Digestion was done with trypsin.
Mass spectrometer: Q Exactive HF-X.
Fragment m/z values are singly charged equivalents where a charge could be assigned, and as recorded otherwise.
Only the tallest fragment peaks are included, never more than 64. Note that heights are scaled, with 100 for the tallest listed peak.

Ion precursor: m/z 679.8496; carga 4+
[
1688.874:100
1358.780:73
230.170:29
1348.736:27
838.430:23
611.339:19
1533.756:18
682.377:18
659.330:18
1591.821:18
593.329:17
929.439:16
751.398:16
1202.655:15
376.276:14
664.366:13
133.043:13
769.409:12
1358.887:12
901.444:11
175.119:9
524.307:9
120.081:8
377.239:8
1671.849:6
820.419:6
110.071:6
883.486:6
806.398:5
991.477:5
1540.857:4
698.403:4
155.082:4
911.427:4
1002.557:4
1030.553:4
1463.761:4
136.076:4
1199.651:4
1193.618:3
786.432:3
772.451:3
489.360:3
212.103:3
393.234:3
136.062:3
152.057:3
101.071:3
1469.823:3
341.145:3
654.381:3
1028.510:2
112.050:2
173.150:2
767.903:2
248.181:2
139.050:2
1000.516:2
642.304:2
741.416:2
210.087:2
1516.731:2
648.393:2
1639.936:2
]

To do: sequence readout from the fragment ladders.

With m/z 679.8496 and charge 4+, the precursor has a neutral mass of 2715.369 Da.

From the C-terminus, the y series, with water plus one proton (19.018) as its origin:
y1 175.119: +156.101 = R
y(n) 659.330: +484.211 = a stretch that the mass alone does not identify
y(n) 806.398: +147.068 = F
y(n) 991.477: +185.079 = possibly A + N, or G + Q
y(n) 1348.736: +357.259 = K(+229.16)
y(n) 1463.761: +115.025 = D
y(n) 1591.821: +128.060 = possibly Q, or A + G
y(n) 1688.874: +97.053 = P
Gap between the last y ion and the whole peptide (MH+): 1027.50 = a stretch that the mass alone does not identify

b series, reading in from the N-terminus, initial value a proton (1.007):
b1 377.239: +376.232 = F with the terminal +229.16
b2 524.307: +147.068 = F
b3 611.339: +87.032 = S
b4 682.377: +71.038 = A
b5 769.409: +87.032 = S
b6 929.439: +160.030 = C(+57.02)
b7 1028.510: +99.071 = V

From these steps alone: [TMT6plex]-FFSASC[Carbamidomethyl]VP<gap 128.060>DK[TMT6plex]<gap 185.079>F<gap 484.211>R.

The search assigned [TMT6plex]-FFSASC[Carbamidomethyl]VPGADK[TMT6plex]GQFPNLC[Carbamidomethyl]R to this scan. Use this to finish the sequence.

128.060 = GA (calculated 128.059)
185.079 = GQ (calculated 185.080)
484.211 = PNLC[Carbamidomethyl] (calculated 484.210)
Peptide mass: 2715.367 Da (calculated).

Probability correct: 0.99
Matched peaks: y1 at 175.119 | y5 at 659.330 | y6 at 806.398 | y8 at 991.477 | y9 at 1348.736 | y10 at 1463.761 | y11 2+ at 767.903 | y12 at 1591.821 | y13 at 1688.874 | b1 at 377.239 | b2 at 524.307 | b3 at 611.339 | b4 at 682.377 | b5 at 769.409 | b6 at 929.439 | b7 at 1028.510 | y5-NH3 at 642.304 | y13-NH3 at 1671.849 | b3-H2O at 593.329 | b4-H2O at 664.366 | b5-H2O at 751.398 | b6-H2O at 911.427 | a4 at 654.381 | a5 at 741.416 | a6 at 901.444 | a7 at 1000.516 | internal PG at 155.082 | internal PN at 212.103 | internal PGAD at 341.145 | internal PGADK[TMT6plex] at 698.403 | imm. Q at 101.071 | imm. F at 120.081 | imm. C(cam) at 133.043 | tag ion at 230.170